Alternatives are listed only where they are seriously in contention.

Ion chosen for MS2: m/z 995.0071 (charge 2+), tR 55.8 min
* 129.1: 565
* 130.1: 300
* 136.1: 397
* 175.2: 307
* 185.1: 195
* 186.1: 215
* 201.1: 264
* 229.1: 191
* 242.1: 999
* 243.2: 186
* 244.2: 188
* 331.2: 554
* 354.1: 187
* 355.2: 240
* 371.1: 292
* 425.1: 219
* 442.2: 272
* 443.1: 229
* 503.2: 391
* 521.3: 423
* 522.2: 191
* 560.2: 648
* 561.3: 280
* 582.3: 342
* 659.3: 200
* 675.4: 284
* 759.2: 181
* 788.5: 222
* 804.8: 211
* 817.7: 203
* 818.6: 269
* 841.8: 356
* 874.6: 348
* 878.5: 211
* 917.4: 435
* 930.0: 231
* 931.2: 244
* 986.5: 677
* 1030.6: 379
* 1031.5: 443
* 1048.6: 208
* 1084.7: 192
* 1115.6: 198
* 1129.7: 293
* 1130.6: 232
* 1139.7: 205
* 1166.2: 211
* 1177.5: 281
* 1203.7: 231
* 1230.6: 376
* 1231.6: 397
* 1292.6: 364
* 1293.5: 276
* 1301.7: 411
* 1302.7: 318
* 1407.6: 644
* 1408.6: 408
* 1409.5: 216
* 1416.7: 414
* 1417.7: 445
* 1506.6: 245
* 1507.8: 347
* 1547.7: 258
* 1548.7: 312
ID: AGQNAMDATVLEITKDGVR
Assignment confidence: 99%
Not ruled out: none in contention
Mods: none; Precursor mass error: -0.0 ppm; Matched intensity: 33%; Neutral mass: 1988.000 Da; Order not shown by the fragments: A1-G2, Q3-N4, T14-D16, G17-V18
Interpreted peaks: {"b2+": 129.1, "y1+": 175.2, "a3+": 229.1, "y3+": 331.2, "b4-NH3+": 354.1, "b4+": 371.1, "b5-NH3+": 425.1, "b5+": 442.2, "y6+": 675.4, "b8+": 759.2, "y7+": 788.5, "y8+": 917.4, "y9+": 1030.6, "y10+": 1129.7, "y10+ M+1": 1130.6, "y11+": 1230.6, "y12+": 1301.7, "y12+ M+1": 1302.7, "y13+": 1416.7, "y13+ M+1": 1417.7, "y14+": 1547.7}

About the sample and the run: Digestion: trypsin. Instrument and fragmentation method: Orbitrap Fusion, HCD. Fragments were measured at unit resolution, so match them within 0.5 m/z.